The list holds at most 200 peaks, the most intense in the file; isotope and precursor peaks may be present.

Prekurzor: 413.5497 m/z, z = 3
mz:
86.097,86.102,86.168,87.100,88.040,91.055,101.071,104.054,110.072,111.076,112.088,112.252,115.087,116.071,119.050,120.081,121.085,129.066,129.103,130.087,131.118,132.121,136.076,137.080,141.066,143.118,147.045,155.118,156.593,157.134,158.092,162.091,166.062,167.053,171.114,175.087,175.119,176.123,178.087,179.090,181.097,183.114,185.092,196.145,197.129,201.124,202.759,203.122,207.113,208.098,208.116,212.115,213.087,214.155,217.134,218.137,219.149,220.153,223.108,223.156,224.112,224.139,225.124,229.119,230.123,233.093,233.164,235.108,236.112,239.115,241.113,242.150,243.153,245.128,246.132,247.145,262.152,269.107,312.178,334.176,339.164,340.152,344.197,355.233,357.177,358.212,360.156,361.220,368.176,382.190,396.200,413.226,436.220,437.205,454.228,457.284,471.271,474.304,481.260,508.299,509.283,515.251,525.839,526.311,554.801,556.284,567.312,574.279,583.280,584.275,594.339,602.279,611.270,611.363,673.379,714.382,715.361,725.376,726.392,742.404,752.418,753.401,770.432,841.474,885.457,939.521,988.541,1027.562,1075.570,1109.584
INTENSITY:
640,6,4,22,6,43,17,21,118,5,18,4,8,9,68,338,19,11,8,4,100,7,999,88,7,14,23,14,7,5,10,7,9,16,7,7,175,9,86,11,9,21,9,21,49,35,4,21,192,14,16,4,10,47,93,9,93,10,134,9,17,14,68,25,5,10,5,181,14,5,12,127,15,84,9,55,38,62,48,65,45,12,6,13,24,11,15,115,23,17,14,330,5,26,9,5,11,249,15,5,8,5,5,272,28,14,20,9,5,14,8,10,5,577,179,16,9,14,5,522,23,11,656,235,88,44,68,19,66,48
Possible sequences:
  YSFVMHLVSR	very high, 99%
Elemental formula: C57H87N15O14S
Mass error: -0.4 ppm
Matched intensity: 63%
Backbone bonds with an ion: 9 of 9
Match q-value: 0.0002
Stretches of unproven order: none
Labelled peaks:
mz,ion
136.076,immonium Y
86.097,immonium L/I
611.363,y5
742.404,y6
120.081,immonium F
474.304,y4
841.474,y7
207.113,internal SF-CO
235.108,internal SF
175.119,y1
223.108,a2
110.072,immonium H
361.220,y3
219.149,internal FV-CO
137.080,immonium Y 13C
245.128,y2-NH3
988.541,y8
1075.570,y9
334.176,internal SFV
269.107,internal MH
247.145,internal FV
262.152,y2
368.176,internal VMH
87.100,immonium L/I 13C
104.054,immonium M
121.085,immonium F 13C
112.088,immonium R-NH3
382.190,internal MHL
224.112,a2 13C
208.116,internal SF-CO 13C
481.260,internal VMHL
725.376,y6-NH3
236.112,internal SF 13C
241.113,internal MH-CO
233.093,b2-H2O
220.153,internal FV-CO 13C
158.092,y1-NH3
246.132,y2-NH3 13C
176.123,y1 13C
594.339,y5-NH3
344.197,y3-NH3
111.076,immonium H 13C

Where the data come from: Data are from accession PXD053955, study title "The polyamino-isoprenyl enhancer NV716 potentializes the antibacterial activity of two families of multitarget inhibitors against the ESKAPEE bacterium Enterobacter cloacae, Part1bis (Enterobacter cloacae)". The biological source of the sample is Enterobacter cloacae. Sample conditions: strain: ATCC 23355; material: cell lysate; extract: streptavidin enrichment of click-labelled proteins. Digestion of the proteins employed trypsin. Acquisition was done on Q Exactive Plus. Processing: isotope clusters collapsed and converted to charge 1; other peaks left as measured.